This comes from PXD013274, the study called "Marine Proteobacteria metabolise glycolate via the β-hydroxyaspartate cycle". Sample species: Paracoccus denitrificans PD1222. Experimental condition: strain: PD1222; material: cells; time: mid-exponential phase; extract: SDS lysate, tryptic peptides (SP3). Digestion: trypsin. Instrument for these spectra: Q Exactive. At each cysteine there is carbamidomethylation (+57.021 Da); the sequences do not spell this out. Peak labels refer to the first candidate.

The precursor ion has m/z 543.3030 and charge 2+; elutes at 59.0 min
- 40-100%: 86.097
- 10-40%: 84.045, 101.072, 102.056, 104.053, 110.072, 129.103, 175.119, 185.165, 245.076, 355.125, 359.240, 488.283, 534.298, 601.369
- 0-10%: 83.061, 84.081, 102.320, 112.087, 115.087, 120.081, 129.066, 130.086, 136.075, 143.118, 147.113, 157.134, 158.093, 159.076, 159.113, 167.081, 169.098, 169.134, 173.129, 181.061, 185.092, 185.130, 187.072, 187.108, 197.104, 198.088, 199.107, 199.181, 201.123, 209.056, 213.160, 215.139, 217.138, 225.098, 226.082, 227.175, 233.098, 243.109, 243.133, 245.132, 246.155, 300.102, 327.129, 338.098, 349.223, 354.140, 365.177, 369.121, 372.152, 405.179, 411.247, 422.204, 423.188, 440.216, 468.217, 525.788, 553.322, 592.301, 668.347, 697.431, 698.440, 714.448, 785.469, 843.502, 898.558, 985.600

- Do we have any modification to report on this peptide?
  No.

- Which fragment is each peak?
  175.12 y1 +R | 246.16 y2 +A | 359.24 y3 +L | 488.28 y4 +E | 601.37 y5 +L | 714.45 y6 +I | 843.50 y7 +E | 243.11 b2 +QN | 372.15 b3 +E | 158.09 y1-NH3 | 697.43 y6-NH3 | 225.10 b2-H2O | 226.08 b2-NH3 | 354.14 b3-H2O | 355.13 b3-NH3 | 101.07 a1 | 534.30 precursor-H2O²⁺ | 157.13 LA-CO internal | 185.13 LA internal | 199.18 IL-CO internal | 215.14 EI-CO internal | 227.18 IL internal | 243.13 EI internal | 84.05 imm(E-H2O) | 86.10 imm(L/I) | 102.06 imm(E) | 112.09 imm(R-NH3)

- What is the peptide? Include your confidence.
  QNEILELAR
Match confidence: 0.99